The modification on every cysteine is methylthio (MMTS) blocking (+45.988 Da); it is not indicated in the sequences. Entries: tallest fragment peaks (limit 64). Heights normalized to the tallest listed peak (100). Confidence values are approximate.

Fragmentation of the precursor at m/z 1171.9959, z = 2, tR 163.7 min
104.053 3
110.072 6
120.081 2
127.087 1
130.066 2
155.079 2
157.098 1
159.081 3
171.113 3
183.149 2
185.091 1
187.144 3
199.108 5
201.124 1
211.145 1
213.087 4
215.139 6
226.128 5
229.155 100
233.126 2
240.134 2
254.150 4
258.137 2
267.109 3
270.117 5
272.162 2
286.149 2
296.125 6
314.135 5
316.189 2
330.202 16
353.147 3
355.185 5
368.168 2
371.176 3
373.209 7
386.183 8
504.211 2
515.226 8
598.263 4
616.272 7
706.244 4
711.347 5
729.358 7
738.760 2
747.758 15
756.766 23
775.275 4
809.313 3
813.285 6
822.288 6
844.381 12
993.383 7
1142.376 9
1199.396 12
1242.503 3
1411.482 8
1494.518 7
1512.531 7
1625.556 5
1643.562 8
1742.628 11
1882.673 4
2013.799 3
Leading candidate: TFHETLDCCGPDTMVGTLTPL (99%)
Precursor error: +0.5 ppm
Matched intensity: 86%
Bond coverage: 14 of 20
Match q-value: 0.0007
Specificity: one end was not made by the enzyme
Stretches of unproven order: T1-H3, P11-D12, G16-L18, P20-L21
Ion assignments: 229.16 (y2+) | 330.20 (y3+) | 386.18 (b3+) | 515.23 (b4+) | 616.27 (b5+) | 729.36 (b6+) | 844.38 (b7+) | 993.38 (b8+) | 1142.38 (b9+) | 1199.40 (b10+) | 1411.48 (b12+) | 706.24 (b12++) | 1512.53 (b13+) | 756.77 (b13++) | 1643.56 (b14+) | 822.29 (b14++) | 1742.63 (b15+) | 2013.80 (b18+) | 211.15 (y2-H2O+) | 368.17 (b3-H2O+) | 598.26 (b5-H2O+) | 711.35 (b6-H2O+) | 1494.52 (b13-H2O+) | 747.76 (b13-H2O++) | 1625.56 (b14-H2O+) | 813.29 (b14-H2O++) | 157.10 (VG internal) | 171.11 (TP-CO internal) | 185.09 (PD-CO internal) | 187.14 (TL-CO internal) | 199.11 (TP internal) | 213.09 (PD internal) | 215.14 (TL internal) | 254.15 (GTL-H2O internal) | 267.11 (HE internal) | 272.16 (GTL internal) | 296.13 (PDT-H2O internal) | 314.14 (PDT internal) | 316.19 (TLT internal) | 373.21 (GTLT internal) | 104.05 (Imm-M) | 110.07 (Imm-H) | 120.08 (Imm-F)

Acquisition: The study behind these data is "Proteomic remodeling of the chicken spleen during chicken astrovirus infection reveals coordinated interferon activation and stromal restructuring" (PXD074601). Sample species: Gallus gallus. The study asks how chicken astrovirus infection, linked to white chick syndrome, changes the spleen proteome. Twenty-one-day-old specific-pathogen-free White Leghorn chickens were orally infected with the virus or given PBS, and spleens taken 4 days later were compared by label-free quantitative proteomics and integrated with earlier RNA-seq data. Sample conditions: strain: specific-pathogen-free White Leghorn; material: spleen; time: 4 days post-infection. Peptides were generated by digestion with trypsin. MS instrument: Q Exactive.